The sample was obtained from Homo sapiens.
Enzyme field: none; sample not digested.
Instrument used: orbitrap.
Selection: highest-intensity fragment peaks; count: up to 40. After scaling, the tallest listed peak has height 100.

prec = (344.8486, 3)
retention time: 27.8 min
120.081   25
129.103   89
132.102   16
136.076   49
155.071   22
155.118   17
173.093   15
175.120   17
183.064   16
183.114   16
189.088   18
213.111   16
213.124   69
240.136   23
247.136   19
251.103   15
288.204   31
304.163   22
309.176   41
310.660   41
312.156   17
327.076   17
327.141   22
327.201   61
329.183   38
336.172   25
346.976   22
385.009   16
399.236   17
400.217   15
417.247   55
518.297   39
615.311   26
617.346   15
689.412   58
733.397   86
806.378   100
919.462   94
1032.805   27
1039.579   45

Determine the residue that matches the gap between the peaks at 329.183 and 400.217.
Between the peaks lies a gap of 71.034, matching alanine (A), for which the residue mass is 71.037.

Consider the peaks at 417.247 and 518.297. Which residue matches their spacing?
A difference of 101.050 is observed; it matches threonine (T), residue mass 101.048.

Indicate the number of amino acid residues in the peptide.
Residue count: 9.

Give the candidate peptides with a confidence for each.
KEAADTERL, 0.99

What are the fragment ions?
132.102 is y1, 288.204 is y2, 417.247 is y3, 518.297 is y4, 329.183 is b3, 400.217 is b4, 399.236 is y3-H2O, 615.311 is y5-H2O, 240.136 is b2-H2O, 312.156 is b3-NH3